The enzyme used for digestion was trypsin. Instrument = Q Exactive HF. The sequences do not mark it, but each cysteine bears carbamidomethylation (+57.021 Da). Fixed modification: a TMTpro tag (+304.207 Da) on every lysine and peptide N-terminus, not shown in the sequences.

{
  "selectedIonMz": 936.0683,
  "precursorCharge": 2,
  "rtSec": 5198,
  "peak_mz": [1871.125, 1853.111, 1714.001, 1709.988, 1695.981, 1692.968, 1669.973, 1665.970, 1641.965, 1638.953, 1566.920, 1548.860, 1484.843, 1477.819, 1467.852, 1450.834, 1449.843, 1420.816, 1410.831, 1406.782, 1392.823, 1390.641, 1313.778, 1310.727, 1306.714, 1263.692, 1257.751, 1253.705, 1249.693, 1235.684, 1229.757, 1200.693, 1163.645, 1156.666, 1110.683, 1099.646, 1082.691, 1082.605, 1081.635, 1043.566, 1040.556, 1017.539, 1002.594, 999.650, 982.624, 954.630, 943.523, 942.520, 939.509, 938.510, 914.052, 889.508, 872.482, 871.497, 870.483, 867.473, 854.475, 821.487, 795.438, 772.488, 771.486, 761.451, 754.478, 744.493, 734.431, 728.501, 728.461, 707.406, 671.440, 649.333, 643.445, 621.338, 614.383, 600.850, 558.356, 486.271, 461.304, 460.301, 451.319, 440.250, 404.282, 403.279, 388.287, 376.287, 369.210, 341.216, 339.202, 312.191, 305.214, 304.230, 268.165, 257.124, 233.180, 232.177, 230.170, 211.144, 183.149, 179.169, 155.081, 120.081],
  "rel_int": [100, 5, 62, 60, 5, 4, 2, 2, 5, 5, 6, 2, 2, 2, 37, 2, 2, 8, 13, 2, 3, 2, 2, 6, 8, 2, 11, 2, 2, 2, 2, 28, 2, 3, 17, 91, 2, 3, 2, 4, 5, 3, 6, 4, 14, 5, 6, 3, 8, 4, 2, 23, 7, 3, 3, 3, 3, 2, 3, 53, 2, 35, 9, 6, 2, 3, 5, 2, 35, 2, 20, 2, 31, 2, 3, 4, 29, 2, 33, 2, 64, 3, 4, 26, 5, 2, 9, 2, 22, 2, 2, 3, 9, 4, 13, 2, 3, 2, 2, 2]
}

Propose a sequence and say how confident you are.
VGPITPLQFYK
Match probability: 0.99
Also possible: none in contention

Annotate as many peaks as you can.
1871.13 (precursor), 1099.65 (y6), 404.28 (b1), 772.49 (b5), 1467.85 (y10), 761.45 (y3), 671.44 (b4), 451.32 (y1), 614.38 (y2), 461.30 (b2), 1200.69 (y7), 376.29 (a1), 889.51 (y4), 305.21 (tag ion), 643.45 (a4), 1110.68 (b8), 982.62 (b7), 1410.83 (y9), 1257.75 (b9), 339.20 (internal PLQ), 754.48 (b5-18), 1420.82 (b10), 872.48 (y4-17), 744.49 (a5), 1002.59 (y5), 954.63 (a7), 369.21 (internal GPIT), 486.27 (internal PLQF), 183.15 (internal PI-28), 558.36 (b3), 1392.82 (y9-18), 871.50 (y4-18), 312.19 (internal PIT), 1082.69 (a8), 649.33 (internal PLQFY), 1229.76 (a9), 155.08 (internal GP), 1450.83 (y10-17), 1313.78 (y8), 1449.84 (y10-18), 440.25 (internal TPLQ), 211.14 (internal PI), 600.85 (y7^2), 268.17 (internal GPI), 120.08 (imm(F)), 734.43 (y10^2)

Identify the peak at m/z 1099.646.
m/z 1099.646: y6, the last 6 residues (PLQFYK), charge 1+.

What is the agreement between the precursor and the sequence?
Error +0.4 ppm vs. calculated m/z 936.0680.

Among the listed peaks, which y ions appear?
y1, y2, y3, y4, y5, y6, y7, y8, y9 and y10.